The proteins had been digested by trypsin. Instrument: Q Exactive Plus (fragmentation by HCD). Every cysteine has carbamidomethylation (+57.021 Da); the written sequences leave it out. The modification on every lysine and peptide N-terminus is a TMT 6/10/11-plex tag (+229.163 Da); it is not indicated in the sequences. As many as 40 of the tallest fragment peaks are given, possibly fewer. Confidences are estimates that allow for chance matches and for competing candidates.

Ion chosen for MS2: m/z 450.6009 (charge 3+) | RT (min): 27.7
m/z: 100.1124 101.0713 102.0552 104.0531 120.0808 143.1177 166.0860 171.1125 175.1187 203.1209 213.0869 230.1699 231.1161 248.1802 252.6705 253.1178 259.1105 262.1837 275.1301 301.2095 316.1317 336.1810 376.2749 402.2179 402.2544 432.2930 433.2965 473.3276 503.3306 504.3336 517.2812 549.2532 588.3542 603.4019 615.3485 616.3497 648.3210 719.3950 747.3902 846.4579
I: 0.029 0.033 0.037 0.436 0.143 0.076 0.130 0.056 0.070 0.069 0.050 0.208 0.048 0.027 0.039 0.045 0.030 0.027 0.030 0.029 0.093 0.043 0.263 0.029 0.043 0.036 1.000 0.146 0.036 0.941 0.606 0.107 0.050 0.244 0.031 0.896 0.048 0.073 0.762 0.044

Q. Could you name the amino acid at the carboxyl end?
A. K, lysine.

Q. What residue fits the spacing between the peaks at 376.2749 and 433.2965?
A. Measured gap 57.0216 versus residue mass 57.0215: a match to glycine (G).

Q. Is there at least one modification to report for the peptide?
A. No, none to report.

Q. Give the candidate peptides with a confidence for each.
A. ATDVMVAGK
Estimated confidence: 0.99

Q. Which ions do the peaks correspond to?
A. M immonium 104.0531 | int. VA-CO 143.1177 | int. VA 171.1125 | int. VM-CO 203.1209 | cleaved tag 230.1699 | int. VM 231.1161 | y3++ 252.6705 | b1 301.2095 | y1 376.2749 | b2 402.2544 | y2 433.2965 | y3 504.3336 | b3 517.2812 | a4 588.3542 | y4 603.4019 | b4 616.3497 | a5 719.3950 | b5 747.3902 | b6 846.4579

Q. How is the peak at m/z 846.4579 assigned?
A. m/z 846.4579, ion b6, the first 6 residues (ATDVMV), charge 1+.

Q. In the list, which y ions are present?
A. y1, y2, y3 and y4.

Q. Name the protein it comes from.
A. Adenosylhomocysteinase (ahcY, A0A6P1ZNC1), residues 252 to 260.